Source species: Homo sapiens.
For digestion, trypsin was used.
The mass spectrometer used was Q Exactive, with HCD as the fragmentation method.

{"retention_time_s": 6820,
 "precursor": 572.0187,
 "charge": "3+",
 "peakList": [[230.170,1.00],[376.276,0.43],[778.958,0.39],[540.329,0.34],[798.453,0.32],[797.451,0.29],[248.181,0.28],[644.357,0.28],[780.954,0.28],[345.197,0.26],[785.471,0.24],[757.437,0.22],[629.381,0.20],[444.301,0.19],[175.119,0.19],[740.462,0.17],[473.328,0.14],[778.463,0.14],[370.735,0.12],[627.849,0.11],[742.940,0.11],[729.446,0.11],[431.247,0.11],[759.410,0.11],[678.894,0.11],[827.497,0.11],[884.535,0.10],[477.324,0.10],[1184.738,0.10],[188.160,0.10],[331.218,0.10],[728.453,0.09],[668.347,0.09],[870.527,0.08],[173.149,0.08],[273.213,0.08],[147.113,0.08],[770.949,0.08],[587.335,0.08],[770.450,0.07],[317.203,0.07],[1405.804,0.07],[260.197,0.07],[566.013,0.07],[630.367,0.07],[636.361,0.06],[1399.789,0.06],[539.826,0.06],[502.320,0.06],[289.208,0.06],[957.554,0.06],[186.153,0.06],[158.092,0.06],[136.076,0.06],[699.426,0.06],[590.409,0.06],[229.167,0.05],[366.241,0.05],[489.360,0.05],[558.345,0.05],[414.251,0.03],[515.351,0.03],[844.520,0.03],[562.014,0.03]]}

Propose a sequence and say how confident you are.
(+229.16)-SNVGGLLSPQRK(+229.16)
Assignment confidence: 99%
Competing matches: none

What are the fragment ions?
230.17	whole tag
289.21	a1
317.20	b1
370.74	y4-NH3 2+
376.28	y1
414.25	y5-NH3 2+
431.25	b2
502.32	a3
515.35	y2-NH3
566.01	p-H2O 3+
587.34	b4
644.36	b5
699.43	y11 2+
729.45	a6
740.46	y4-NH3
757.44	b6
827.50	y5-NH3
844.52	y5
870.53	b7
957.55	b8
1184.74	y9